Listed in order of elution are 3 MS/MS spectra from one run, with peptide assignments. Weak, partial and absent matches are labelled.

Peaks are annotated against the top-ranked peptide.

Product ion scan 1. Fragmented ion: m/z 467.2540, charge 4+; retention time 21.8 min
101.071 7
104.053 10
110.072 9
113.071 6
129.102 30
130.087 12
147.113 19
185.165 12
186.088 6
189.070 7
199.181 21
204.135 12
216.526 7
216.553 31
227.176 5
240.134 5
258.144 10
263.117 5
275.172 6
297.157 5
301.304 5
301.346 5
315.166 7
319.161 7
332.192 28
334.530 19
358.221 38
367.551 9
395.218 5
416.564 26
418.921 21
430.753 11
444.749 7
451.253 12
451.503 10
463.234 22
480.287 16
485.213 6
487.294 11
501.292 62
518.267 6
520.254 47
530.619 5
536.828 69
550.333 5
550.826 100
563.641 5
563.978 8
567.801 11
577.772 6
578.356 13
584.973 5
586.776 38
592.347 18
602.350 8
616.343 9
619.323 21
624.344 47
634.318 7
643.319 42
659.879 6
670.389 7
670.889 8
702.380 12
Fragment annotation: 101.071 immonium Q; 104.053 immonium M; 110.072 immonium H; 129.102 y1-H2O; 130.087 y1-NH3; 147.113 y1; 185.165 a2; 186.088 QG internal; 189.070 GM internal; 258.144 y2-NH3; 275.172 y2; 315.166 y3-NH3; 332.192 y3; 334.530 b9^3+; 367.551 b10^3+; 416.564 b11^3+; 451.253 parent-CH4SO^4+; 451.503 parent-CH4SO^4+ iso1; 463.234 y4; 501.292 b9^2+; 520.254 y5; 550.826 b10^2+; 584.973 y16^3+; 619.323 y6; 624.344 b11^2+; 702.380 b13^2+
Best match: IVGRPRHQGVM[+15.9949]VGMGQK (prob. 99%)
Explained intensity: 53%
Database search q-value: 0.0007
Specificity: one end was not made by the enzyme

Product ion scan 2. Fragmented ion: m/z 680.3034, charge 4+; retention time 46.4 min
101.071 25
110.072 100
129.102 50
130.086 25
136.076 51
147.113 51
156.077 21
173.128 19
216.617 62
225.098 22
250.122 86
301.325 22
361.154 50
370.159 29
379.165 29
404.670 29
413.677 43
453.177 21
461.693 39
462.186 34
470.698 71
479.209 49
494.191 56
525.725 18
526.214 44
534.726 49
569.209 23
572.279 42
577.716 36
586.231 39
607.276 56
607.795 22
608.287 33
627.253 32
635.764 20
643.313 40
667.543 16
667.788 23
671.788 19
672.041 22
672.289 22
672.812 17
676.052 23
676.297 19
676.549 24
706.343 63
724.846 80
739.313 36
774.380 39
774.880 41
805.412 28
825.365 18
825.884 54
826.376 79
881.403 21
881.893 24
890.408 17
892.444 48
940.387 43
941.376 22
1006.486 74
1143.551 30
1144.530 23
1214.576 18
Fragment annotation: 101.071 immonium Q; 110.072 immonium H; 129.102 y1-H2O; 130.086 y1-NH3; 136.076 immonium Y; 147.113 y1; 250.122 y2; 361.154 y3-H2O; 370.159 b6^2+; 379.165 y3; 404.670 b7-H2O^2+; 413.677 b7^2+; 461.693 b8-H2O^2+; 462.186 b8-NH3^2+; 470.698 b8^2+; 494.191 y4; 525.725 b9-H2O^2+; 526.214 b9-NH3^2+; 534.726 b9^2+; 572.279 y10^2+; 577.716 b10-NH3^2+; 586.231 b10^2+; 607.276 y5; 607.795 y11^2+; 627.253 b11-NH3^2+; 635.764 b11^2+; 643.313 y12^2+; 676.052 parent-NH3^4+; 676.297 parent-NH3^4+ iso1; 676.549 parent-NH3^4+ iso2; 706.343 y6; 724.846 y13^2+; 739.313 b6; 774.380 y14^2+; 774.880 y14^2+ iso1; 805.412 y7; 825.884 y15^2+; 881.403 y16-NH3^2+; 892.444 y8; 940.387 b8; 1006.486 y9; 1143.551 y10; 1214.576 y11
Best match: NHRESN[+0.9840]SNQCVYAAHNSVVIDECK (prob. 50%); N[+0.9840]HRESNSNQCVYAAHNSVVIDECK (prob. 45%)
These differ only in where the modification sits.

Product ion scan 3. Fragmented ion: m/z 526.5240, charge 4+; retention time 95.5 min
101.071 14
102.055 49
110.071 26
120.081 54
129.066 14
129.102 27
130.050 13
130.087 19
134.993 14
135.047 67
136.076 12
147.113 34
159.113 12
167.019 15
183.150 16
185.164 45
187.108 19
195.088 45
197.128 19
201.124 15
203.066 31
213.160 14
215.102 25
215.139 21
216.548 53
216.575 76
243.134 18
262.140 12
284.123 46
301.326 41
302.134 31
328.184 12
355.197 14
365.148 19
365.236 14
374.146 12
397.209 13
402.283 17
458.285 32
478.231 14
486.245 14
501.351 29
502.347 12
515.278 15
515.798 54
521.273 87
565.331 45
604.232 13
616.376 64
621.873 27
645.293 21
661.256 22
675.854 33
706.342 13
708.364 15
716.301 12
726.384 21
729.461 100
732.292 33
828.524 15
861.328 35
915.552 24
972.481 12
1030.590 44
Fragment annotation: 102.055 immonium E; 110.071 immonium H; 129.102 y1-H2O; 130.087 y1-NH3; 136.076 immonium Y; 147.113 y1; 284.123 VDS-H2O internal; 302.134 VDS internal; 328.184 LVD internal; 365.236 y6^2+; 374.146 b3; 402.283 y3; 458.285 y8^2+; 501.351 y4; 515.798 y9^2+; 565.331 y10^2+; 604.232 b5; 616.376 y5; 621.873 y11^2+; 661.256 b6; 729.461 y6; 732.292 b7; 828.524 y7; 861.328 b8; 915.552 y8; 1030.590 y9
Best match: GH[+15.9949]YTEGAELVDSVLDVVRK (prob. 30%)

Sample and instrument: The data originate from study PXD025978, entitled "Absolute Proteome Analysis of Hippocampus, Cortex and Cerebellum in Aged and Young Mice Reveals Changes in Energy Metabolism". The sample was prepared from Mus musculus. Label-free total protein approach proteomics comparing young (1 month) and aged (22 month) mouse brains. Hippocampus, frontal cortex and cerebellum from five animals per age group were analysed to assess age-related changes in energy metabolism and neurotransmission proteins. Recorded for this sample: strain: C57BL/10J; extract: SDS lysate, MED FASP LysC and trypsin digest. Cleaved with trypsin. The measurements used Q Exactive HF as the mass spectrometer and HCD for fragmentation.